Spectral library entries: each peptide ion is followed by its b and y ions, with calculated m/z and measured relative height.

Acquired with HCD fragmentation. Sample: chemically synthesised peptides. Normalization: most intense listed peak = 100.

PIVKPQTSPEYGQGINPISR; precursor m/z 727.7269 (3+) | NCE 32
175.119 (10) (y(1)+)
211.144 (56) (b(2)+)
262.151 (10) (y(2)+)
310.213 (17) (b(3)+)
426.253 (8) (b(8)++)
438.307 (8) (b(4)+)
472.288 (54) (y(4)+)
539.301 (19) (b(10)++)
586.331 (73) (y(5)+)
665.841 (16) (y(12)++)
699.415 (29) (y(6)+)
756.436 (100) (y(7)+)
851.499 (25) (b(8)+)
884.495 (36) (y(8)+)
941.516 (89) (y(9)+)
1077.594 (22) (b(10)+)
1104.580 (36) (y(10)+)
1233.622 (6) (y(11)+)
1240.657 (6) (b(11)+)
1330.675 (25) (y(12)+)

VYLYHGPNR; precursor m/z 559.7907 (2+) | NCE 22
175.119 (8) (y(1)+)
263.139 (66) (b(2)+)
290.651 (14) (y(5)++)
372.183 (24) (y(6)++)
376.223 (53) (b(3)+)
386.215 (15) (y(3)+)
428.725 (100) (y(7)++)
443.236 (87) (y(4)+)
510.257 (51) (y(8)++)
539.286 (12) (b(4)+)
580.295 (93) (y(5)+)
676.345 (44) (b(5)+)
733.367 (9) (b(6)+)
743.358 (65) (y(6)+)
856.442 (56) (y(7)+)
944.462 (5) (b(8)+)

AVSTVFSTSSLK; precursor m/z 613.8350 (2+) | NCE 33
147.113 (9) (y(1)+)
171.113 (44) (b(2)+)
258.145 (6) (b(3)+)
260.197 (6) (y(2)+)
347.229 (10) (y(3)+)
359.193 (6) (b(4)+)
385.208 (1) (y(7)++)
434.261 (14) (y(4)+)
535.309 (14) (y(5)+)
622.341 (39) (y(6)+)
769.409 (100) (y(7)+)
868.477 (31) (y(8)+)
969.525 (17) (y(9)+)
1056.557 (69) (y(10)+)

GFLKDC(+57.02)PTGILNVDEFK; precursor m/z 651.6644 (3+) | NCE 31
147.113 (15) (y(1)+)
205.097 (33) (b(2)+)
294.181 (43) (y(2)+)
318.181 (8) (b(3)+)
361.171 (3) (b(6)++)
409.697 (1) (b(7)++)
423.224 (19) (y(3)+)
432.727 (5) (y(7)++)
446.276 (2) (b(4)+)
460.221 (11) (b(8)++)
488.731 (10) (b(9)++)
538.251 (45) (y(4)+)
545.273 (5) (b(10)++)
561.303 (9) (b(5)+)
601.816 (2) (b(11)++)
616.830 (2) (y(11)++)
637.319 (38) (y(5)+)
708.371 (1) (b(13)++)
721.334 (45) (b(6)+)
751.362 (96) (y(6)+)
754.359 (7) (y(13)++)
818.406 (6) (y(14)++)
864.446 (100) (y(7)+)
874.948 (5) (y(15)++)
919.434 (6) (b(8)+)
976.456 (53) (b(9)+)
1034.552 (33) (y(9)+)
1089.540 (20) (b(10)+)
1135.599 (4) (y(10)+)
1202.624 (2) (b(11)+)
1232.652 (3) (y(11)+)

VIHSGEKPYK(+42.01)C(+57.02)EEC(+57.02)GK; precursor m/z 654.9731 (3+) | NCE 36
147.113 (18) (y(1)+)
204.134 (35) (y(2)+)
213.160 (7) (b(2)+)
350.219 (50) (b(3)+)
364.165 (53) (y(3)+)
493.208 (23) (y(4)+)
606.755 (24) (y(9)++)
622.250 (22) (y(5)+)
623.315 (6) (b(6)+)
670.802 (17) (y(10)++)
763.834 (6) (y(12)++)
782.281 (57) (y(6)+)
807.350 (62) (y(13)++)
875.880 (30) (y(14)++)
952.386 (45) (y(7)+)
1115.450 (21) (y(8)+)
1212.502 (100) (y(9)+)

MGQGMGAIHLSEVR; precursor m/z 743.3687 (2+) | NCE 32
175.119 (16) (y(1)+)
189.069 (8) (b(2)+)
274.187 (41) (y(2)+)
317.128 (18) (b(3)+)
374.149 (17) (b(4)+)
403.230 (6) (y(3)+)
427.248 (4) (y(7)++)
462.767 (2) (y(8)++)
490.262 (36) (y(4)+)
491.277 (13) (y(9)++)
505.190 (4) (b(5)+)
556.798 (10) (y(10)++)
585.308 (28) (y(11)++)
603.346 (40) (y(5)+)
633.248 (5) (b(7)+)
649.338 (8) (y(12)++)
677.848 (30) (y(13)++)
740.405 (96) (y(6)+)
746.332 (3) (b(8)+)
853.489 (45) (y(7)+)
883.391 (12) (b(9)+)
924.526 (24) (y(8)+)
981.548 (100) (y(9)+)
996.475 (9) (b(10)+)
1083.507 (3) (b(11)+)
1112.588 (27) (y(10)+)
1169.609 (64) (y(11)+)
1212.550 (8) (b(12)+)
1297.668 (3) (y(12)+)
1311.618 (2) (b(13)+)
1354.690 (7) (y(13)+)